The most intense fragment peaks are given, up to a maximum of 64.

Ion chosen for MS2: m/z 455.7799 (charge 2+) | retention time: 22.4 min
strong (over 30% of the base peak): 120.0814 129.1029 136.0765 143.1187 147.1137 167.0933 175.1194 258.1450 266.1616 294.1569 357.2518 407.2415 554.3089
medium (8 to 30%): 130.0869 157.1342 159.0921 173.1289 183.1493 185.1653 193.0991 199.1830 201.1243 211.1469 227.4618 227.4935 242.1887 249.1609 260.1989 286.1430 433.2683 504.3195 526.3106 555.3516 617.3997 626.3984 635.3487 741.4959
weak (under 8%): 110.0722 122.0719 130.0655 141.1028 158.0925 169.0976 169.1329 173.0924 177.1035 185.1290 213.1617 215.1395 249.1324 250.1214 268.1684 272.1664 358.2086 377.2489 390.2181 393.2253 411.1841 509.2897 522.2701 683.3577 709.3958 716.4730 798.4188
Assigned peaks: 110.0722 (imm H), 120.0814 (imm F), 129.1029 (y1-H2O), 130.0869 (y1-NH3), 147.1137 (y1), 167.0933 (a1), 183.1493 (PL-CO internal), 185.1653 (VL-CO internal), 211.1469 (PL internal), 213.1617 (VL internal), 242.1887 (y2-H2O), 260.1989 (y2), 266.1616 (a2), 294.1569 (b2), 357.2518 (y3), 407.2415 (b3), 504.3195 (y4), 554.3089 (b4), 617.3997 (y5), 716.4730 (y6)
Proposed peptide: [Carbamidomethyl]-HVLFPLK 55% / H[Carbamidomethyl]VLFPLK 35%
These differ only in where the modification sits.
Source protein: Tyrosine--tRNA ligase, cytoplasmic (YARS1, P54577)
Measured neutral mass: 909.545 Da

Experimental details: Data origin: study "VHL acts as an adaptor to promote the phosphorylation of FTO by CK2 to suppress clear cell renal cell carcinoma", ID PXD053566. Organism(s): Homo sapiens. The proteins had been digested by trypsin. Data were collected with HCD fragmentation on Q Exactive HF.